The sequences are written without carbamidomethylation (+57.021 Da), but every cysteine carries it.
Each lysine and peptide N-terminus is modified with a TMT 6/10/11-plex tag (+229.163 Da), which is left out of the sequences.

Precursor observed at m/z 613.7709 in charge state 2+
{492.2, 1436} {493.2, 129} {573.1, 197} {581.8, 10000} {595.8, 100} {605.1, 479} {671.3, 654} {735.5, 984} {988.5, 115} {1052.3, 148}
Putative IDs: unidentified

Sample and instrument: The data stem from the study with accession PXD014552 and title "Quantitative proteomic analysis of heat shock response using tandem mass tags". Sample organism: Saccharomyces cerevisiae. Yeast proteome changes during the heat shock response were quantified with TMT 2-plex labelling to assess the precision of peptide-level quantitation using multinotch MS3. Each labelled mix combines two conditions, was fractionated by basic-pH reversed-phase chromatography, and was analysed as a series of fractions; three such experiments were run. The sample: run type: fraction series; method: TMT 2-plex, multinotch SPS-MS3, Orbitrap Fusion; fraction: fraction 7. MS2 resolution: low (0.5 m/z tolerance).